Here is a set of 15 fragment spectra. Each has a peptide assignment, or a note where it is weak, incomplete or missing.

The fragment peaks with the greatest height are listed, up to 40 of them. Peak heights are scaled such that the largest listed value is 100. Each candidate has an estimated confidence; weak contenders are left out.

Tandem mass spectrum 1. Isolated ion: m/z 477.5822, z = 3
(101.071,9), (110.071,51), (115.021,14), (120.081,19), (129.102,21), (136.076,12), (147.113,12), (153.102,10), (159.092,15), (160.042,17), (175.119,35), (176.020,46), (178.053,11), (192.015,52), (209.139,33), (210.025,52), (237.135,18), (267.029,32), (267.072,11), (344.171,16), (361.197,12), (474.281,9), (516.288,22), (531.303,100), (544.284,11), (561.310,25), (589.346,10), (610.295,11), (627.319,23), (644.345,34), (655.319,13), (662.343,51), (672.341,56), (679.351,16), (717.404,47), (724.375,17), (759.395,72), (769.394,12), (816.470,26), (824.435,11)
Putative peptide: DRK[Carbamidomethyl]SQPMGLWR
Estimated probability: 0.25
Other possibilities: [Carbamidomethyl]-DRKSQPMGLWR 0.25; D[Carbamidomethyl]RKSQPMGLWR 0.20; other 0.30
The site of the modification is ambiguous.
Marked peaks for the first candidate: 101.071 is imm Q; 159.092 is imm W; 175.119 is y1; 344.171 is y2-NH3; 361.197 is y2; 474.281 is y3; 516.288 is a4; 531.303 is y4; 544.284 is b4; 644.345 is a5; 655.319 is b5-NH3; 662.343 is y5; 672.341 is b5; 759.395 is y6; 769.394 is b6

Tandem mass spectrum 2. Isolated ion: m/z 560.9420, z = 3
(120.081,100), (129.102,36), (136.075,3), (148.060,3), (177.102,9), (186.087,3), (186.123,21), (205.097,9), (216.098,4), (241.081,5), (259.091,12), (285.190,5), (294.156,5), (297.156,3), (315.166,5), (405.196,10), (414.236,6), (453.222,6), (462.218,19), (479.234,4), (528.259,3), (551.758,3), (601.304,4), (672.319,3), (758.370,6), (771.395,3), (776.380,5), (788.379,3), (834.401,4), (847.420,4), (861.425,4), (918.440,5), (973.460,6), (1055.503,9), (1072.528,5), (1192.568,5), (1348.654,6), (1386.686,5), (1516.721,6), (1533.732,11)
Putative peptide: FGQGVHHAASQVGKEE
Estimated probability: 0.99
Other possibilities: -
Bond coverage: 10 of 15
Residues the ladder does not order: F1-G2, G4-V5, S10-V12, K14-E15
Marked peaks: 120.081 is imm F; 148.060 is y1; 177.102 is a2; 186.087 is internal GQ; 186.123 is internal GK; 205.097 is b2; 216.098 is internal SQ; 259.091 is y2-H2O; 285.190 is internal VGK; 294.156 is internal GVH; 297.156 is internal SQV-H2O; 315.166 is internal SQV; 405.196 is y3; 414.236 is internal VGKE; 453.222 is b9++; 462.218 is y4; 528.259 is y10++; 551.758 is b11-H2O++; 601.304 is b12-H2O++; 672.319 is y6-NH3; 758.370 is y7-H2O; 776.380 is y7; 834.401 is b8; 847.420 is y8; 918.440 is y9; 1055.503 is y10; 1192.568 is y11; 1348.654 is y13; 1386.686 is b14-H2O; 1516.721 is b15-NH3; 1533.732 is b15

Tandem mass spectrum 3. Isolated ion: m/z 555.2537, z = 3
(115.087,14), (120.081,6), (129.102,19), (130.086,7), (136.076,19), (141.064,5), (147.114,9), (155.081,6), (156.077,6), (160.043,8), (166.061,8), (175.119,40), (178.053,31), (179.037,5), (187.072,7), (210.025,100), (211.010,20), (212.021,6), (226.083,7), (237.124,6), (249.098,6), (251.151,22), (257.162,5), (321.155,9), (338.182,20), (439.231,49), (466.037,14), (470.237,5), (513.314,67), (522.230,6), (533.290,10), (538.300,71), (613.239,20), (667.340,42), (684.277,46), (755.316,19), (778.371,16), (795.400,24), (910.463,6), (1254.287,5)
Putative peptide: IHSDC[Carbamidomethyl]AANQQ[Deamidated]VTYR
Estimated probability: 0.99
Other possibilities: -
Bond coverage: 10 of 13
Residues the ladder does not order: I1-H2, D4-C5, T12-Y13
Marked peaks: 136.076 is imm Y; 175.119 is y1; 251.151 is b2; 321.155 is y2-NH3; 338.182 is b3; 439.231 is y3; 538.300 is y4; 613.239 is b5; 667.340 is y5; 684.277 is b6; 755.316 is b7; 778.371 is y6-NH3; 795.400 is y6

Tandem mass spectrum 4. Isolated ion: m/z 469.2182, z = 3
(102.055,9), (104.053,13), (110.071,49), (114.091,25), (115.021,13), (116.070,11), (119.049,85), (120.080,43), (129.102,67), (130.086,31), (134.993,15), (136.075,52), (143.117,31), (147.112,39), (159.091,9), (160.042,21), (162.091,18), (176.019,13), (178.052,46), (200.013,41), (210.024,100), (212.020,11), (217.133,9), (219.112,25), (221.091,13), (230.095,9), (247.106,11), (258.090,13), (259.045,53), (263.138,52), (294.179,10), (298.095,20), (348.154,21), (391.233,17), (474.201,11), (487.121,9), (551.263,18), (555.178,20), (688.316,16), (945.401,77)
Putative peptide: [Delta:H(2)C(2)]-TYGLPC[Carbamidomethyl]HC[Carbamidomethyl]PFK
Estimated probability: 0.85
Other possibilities: other 0.15
Bond coverage: 7 of 10
Residues the ladder does not order: T1-G3, P5-C6
Marked peaks: 110.071 is imm H; 120.080 is imm F; 129.102 is y1-H2O; 130.086 is y1-NH3; 136.075 is imm Y; 147.112 is y1; 263.138 is a2; 294.179 is y2; 348.154 is b3; 391.233 is y3; 551.263 is y4; 555.178 is internal PC[Carbamidomethyl]HC[Carbamidomethyl]; 688.316 is y5; 945.401 is y7

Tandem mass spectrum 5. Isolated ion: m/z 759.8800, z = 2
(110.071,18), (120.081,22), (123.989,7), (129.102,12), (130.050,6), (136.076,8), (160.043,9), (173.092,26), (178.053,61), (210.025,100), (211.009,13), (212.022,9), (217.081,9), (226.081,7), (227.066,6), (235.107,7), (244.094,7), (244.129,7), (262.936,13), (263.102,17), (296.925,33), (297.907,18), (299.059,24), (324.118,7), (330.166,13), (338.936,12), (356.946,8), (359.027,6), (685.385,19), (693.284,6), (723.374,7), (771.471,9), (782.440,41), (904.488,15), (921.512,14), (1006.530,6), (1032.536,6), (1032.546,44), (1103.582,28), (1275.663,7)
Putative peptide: QDPPSVVVTSHQAPG
Estimated probability: 0.60
Other possibilities: other 0.40
Marked peaks: 110.071 is imm H; 173.092 is y2; 226.081 is b2-H2O; 227.066 is b2-NH3; 244.094 is b2; 244.129 is y3; 324.118 is b3-NH3; 723.374 is b7; 1275.663 is y13

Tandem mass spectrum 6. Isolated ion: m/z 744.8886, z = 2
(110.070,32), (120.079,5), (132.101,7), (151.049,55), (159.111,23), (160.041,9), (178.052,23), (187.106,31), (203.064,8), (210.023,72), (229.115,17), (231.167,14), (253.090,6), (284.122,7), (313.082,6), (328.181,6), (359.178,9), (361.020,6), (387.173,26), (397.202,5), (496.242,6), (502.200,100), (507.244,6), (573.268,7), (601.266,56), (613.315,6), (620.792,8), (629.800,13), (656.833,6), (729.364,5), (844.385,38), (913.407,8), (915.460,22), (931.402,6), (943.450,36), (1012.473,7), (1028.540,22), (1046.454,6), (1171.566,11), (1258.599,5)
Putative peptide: unassigned

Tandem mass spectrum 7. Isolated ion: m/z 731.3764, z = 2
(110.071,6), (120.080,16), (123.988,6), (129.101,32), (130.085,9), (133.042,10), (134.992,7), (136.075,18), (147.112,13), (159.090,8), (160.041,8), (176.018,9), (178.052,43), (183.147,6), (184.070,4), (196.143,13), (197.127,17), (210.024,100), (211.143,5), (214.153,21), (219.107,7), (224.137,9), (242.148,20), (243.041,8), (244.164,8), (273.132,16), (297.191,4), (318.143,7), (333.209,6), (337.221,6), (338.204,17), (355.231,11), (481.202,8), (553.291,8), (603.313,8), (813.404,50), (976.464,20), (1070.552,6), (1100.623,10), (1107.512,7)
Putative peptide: QLLMYPYGYSVK
Estimated probability: 0.99
Other possibilities: -
Bond coverage: 7 of 11
Residues the ladder does not order: Q1-L2, P6-Y7, G8-Y9, S10-V11
Marked peaks: 129.101 is y1-H2O; 130.085 is y1-NH3; 136.075 is imm Y; 147.112 is y1; 214.153 is a2; 224.137 is b2-H2O; 242.148 is b2; 318.143 is internal PYG; 333.209 is y3; 337.221 is b3-H2O; 338.204 is b3-NH3; 355.231 is b3; 481.202 is internal YPYG; 553.291 is y5; 813.404 is y7; 976.464 is y8; 1107.512 is y9

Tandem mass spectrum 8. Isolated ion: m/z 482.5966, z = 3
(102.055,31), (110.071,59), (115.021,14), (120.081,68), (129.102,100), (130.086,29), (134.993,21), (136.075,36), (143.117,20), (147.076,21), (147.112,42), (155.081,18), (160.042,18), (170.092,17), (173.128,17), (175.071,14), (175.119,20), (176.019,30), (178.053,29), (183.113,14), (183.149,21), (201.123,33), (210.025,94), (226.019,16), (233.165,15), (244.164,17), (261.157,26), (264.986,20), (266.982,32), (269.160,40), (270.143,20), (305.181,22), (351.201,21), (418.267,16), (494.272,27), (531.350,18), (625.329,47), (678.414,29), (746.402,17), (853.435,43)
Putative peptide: ERLPEVEVPQHL
Estimated probability: 0.65
Other possibilities: other 0.35
Marked peaks: 102.055 is a1; 110.071 is imm H; 269.160 is y2; 494.272 is y4; 625.329 is b5; 853.435 is b7

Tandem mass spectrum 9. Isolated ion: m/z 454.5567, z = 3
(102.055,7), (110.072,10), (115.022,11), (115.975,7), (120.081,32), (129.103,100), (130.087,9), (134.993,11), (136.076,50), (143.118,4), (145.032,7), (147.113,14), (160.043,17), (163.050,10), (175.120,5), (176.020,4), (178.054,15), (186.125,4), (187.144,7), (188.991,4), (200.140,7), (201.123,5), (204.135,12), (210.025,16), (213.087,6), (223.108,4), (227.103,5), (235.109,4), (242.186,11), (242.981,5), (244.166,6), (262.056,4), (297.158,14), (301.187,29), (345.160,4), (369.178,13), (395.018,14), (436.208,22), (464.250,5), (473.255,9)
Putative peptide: KC[Carbamidomethyl]LAYDFYPGK
Estimated probability: 0.99
Other possibilities: -
Bond coverage: 5 of 10
Residues the ladder does not order: K1-A4, Y5-F7
Marked peaks: 120.081 is imm F; 129.103 is y1-H2O; 130.087 is y1-NH3; 136.076 is imm Y; 147.113 is y1; 186.125 is y2-H2O; 204.135 is y2; 301.187 is y3; 345.160 is internal C[Carbamidomethyl]LA; 436.208 is y7-H2O++; 464.250 is y4; 473.255 is b4

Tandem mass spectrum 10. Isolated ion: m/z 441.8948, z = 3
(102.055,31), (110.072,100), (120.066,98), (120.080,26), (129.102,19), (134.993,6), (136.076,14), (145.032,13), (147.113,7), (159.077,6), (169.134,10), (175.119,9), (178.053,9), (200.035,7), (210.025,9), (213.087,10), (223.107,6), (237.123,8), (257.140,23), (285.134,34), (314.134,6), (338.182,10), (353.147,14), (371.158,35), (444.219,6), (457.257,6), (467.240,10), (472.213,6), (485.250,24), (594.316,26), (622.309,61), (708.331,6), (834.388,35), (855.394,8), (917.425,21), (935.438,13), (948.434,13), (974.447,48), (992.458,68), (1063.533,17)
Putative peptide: HFSIHPDTGVIT
Estimated probability: 0.99
Other possibilities: -
Bond coverage: 7 of 11
Residues the ladder does not order: H1-F2, S3-I4, P6-D7, V10-I11
Marked peaks: 102.055 is y1-H2O; 110.072 is imm H; 120.066 is y1; 120.080 is imm F; 159.077 is internal TG; 213.087 is internal PD; 257.140 is a2; 285.134 is b2; 314.134 is internal PDT; 338.182 is internal SIH; 371.158 is internal PDTG; 457.257 is a4; 467.240 is b4-H2O; 485.250 is b4; 594.316 is a5; 622.309 is b5; 834.388 is b7; 917.425 is b8-H2O; 935.438 is b8; 974.447 is b9-H2O; 992.458 is b9

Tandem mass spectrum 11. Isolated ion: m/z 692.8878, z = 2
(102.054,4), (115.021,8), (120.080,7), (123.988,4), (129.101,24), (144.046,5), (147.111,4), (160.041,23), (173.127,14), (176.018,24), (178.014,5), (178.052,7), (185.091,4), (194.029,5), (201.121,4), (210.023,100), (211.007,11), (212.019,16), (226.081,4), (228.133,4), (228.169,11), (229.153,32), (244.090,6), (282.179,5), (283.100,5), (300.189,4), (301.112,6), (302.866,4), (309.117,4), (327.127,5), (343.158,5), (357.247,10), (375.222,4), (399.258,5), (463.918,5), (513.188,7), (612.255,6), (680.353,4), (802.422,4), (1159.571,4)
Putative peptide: ETNEGVLSVVKPL
Estimated probability: 0.55
Other possibilities: other 0.45
Marked peaks: 102.054 is a1; 229.153 is y2; 327.127 is b3-H2O; 357.247 is y3; 513.188 is b5-H2O; 612.255 is b6-H2O

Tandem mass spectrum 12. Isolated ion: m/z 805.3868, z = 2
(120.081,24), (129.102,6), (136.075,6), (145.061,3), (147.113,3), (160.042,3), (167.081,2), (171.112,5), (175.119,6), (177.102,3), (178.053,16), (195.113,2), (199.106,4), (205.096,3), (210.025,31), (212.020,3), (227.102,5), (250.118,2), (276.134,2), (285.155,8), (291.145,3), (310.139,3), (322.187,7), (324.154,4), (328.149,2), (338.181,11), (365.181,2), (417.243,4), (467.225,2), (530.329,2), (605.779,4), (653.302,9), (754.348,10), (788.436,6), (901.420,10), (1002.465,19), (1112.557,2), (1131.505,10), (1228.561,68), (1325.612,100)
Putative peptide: LGNPPETFTWEYR
Estimated probability: 0.99
Other possibilities: -
Bond coverage: 11 of 12
Residues the ladder does not order: L1-G2
Marked peaks: 120.081 is imm F; 136.075 is imm Y; 171.112 is b2; 175.119 is y1; 195.113 is internal PP; 199.106 is internal PE-CO; 227.102 is internal PE; 285.155 is b3; 310.139 is internal PET-H2O; 324.154 is internal PPE; 328.149 is internal PET; 338.181 is y2; 365.181 is b4-NH3; 467.225 is y3; 605.779 is y9-H2O++; 653.302 is y4; 754.348 is y5; 901.420 is y6; 1002.465 is y7; 1131.505 is y8; 1228.561 is y9; 1325.612 is y10

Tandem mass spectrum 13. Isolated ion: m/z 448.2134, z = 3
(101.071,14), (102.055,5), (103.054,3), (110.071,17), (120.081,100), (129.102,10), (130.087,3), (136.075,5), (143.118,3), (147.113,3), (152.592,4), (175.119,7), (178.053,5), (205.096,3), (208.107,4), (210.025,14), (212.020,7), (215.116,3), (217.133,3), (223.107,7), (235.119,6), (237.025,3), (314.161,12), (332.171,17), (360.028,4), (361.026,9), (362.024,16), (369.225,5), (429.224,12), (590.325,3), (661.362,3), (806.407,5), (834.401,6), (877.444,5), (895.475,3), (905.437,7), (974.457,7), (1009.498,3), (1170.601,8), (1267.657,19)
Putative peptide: FGQGVHHAASQFG
Estimated probability: 0.65
Other possibilities: other 0.35
Marked peaks: 101.071 is imm Q; 110.071 is imm H; 120.081 is imm F; 205.096 is b2; 223.107 is y2; 806.407 is a8; 834.401 is b8; 877.444 is a9; 905.437 is b9; 974.457 is b10-H2O

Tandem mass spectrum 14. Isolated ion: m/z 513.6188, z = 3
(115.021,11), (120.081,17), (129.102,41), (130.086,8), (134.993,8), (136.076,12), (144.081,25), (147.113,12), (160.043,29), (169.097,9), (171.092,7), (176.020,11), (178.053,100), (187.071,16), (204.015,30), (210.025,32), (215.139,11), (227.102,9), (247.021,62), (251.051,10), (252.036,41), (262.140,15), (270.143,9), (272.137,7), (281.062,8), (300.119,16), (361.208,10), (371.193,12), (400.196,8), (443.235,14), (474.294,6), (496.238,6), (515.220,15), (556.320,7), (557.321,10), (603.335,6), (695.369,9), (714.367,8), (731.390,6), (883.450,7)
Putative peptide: AKPATPEIQEIVDK
Estimated probability: 0.90
Other possibilities: -
Bond coverage: 7 of 13
Residues the ladder does not order: A1-E7
Marked peaks: 129.102 is y1-H2O; 130.086 is y1-NH3; 147.113 is y1; 262.140 is y2; 361.208 is y3; 474.294 is y4; 603.335 is y5; 695.369 is b7; 714.367 is y6-NH3; 731.390 is y6

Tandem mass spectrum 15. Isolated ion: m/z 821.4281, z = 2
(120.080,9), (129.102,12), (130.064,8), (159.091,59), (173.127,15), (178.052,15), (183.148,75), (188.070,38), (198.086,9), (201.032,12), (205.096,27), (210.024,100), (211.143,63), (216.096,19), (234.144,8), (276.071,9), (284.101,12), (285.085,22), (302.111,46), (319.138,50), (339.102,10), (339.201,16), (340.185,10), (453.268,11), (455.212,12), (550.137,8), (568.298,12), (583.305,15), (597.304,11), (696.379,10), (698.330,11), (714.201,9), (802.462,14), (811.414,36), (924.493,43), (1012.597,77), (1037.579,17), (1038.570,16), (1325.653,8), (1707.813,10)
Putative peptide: IPIEDKDLINTANW
Estimated probability: 0.99
Other possibilities: -
Bond coverage: 9 of 13
Residues the ladder does not order: I1-P2, I3-E4, N10-A12
Marked peaks: 159.091 is imm W; 183.148 is a2; 198.086 is internal NT-H2O; 205.096 is y1; 211.143 is b2; 216.096 is internal NT; 302.111 is y2-NH3; 319.138 is y2; 340.185 is internal PIE; 453.268 is b4; 455.212 is internal PIED; 568.298 is b5; 583.305 is internal PIEDK; 696.379 is b6; 698.330 is internal PIEDKD; 811.414 is b7; 924.493 is b8; 1037.579 is b9

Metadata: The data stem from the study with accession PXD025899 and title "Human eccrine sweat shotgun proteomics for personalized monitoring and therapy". Derived from Homo sapiens. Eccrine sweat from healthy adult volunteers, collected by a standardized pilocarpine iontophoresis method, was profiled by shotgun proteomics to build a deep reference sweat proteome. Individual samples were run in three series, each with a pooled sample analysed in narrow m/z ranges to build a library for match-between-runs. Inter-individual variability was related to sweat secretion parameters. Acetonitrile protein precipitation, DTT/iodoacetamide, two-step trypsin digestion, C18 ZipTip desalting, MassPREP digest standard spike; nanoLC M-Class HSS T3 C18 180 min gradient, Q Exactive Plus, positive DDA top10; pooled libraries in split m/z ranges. Enzyme: trypsin. The spectra were recorded on Q Exactive Plus. Processing: isotope clusters collapsed and converted to charge 1; other peaks left as measured.